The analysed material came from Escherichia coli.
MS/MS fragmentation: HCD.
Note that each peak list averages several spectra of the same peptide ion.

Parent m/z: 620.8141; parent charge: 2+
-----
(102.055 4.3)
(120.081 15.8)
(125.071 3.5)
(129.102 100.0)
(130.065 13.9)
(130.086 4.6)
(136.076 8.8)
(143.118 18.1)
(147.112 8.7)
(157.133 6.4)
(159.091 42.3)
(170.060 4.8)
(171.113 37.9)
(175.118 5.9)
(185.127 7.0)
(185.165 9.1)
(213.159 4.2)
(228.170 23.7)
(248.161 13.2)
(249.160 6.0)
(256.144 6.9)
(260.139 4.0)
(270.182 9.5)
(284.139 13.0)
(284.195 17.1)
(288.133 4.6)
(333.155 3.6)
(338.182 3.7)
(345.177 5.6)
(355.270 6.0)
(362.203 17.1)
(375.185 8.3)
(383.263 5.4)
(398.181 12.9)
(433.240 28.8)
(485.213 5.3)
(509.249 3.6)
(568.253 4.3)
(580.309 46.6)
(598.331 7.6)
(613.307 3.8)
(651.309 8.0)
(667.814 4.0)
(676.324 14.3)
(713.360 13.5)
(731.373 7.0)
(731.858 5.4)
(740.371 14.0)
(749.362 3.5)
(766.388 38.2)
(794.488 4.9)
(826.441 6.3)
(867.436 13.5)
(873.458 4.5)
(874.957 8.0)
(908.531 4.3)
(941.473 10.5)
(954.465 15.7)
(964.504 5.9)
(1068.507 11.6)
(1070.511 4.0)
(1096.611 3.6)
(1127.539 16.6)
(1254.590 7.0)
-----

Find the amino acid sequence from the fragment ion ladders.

The precursor's neutral mass is 1239.614 Da, given m/z 620.8141 and charge 2+.

Starting from water plus a proton (19.018), the y series reads from the C-terminus:
y1 175.118: +156.100 = R
y2 338.182: +163.064 = Y
y4 598.331: +260.149 = tentatively F + L/I, order unknown
y5 713.360: +115.029 = D
y6 826.441: +113.081 = L/I
y7 941.473: +115.032 = D
y8 1070.511: +129.038 = E
y9 1127.539: +57.028 = G
From: last y ion; to: whole peptide (MH+); difference: 113.08 = L/I

From these steps alone: LGEDLD[260.149]YR. Any L could be I.

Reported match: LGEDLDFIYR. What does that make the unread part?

260.149 = FI (calculated 260.152)
The whole peptide comes to 1239.614 Da, against 1239.614 measured.

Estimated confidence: confident
Peak labels: Imm-E 102.06, Imm-F 120.08, Imm-Y 136.08, a(2) 143.12, b(2) 171.11, y(1) 175.12, y(2) 338.18, y(4) 598.33, y(5) 713.36, y(6) 826.44, y(7) 941.47, y(8) 1070.51, y(9) 1127.54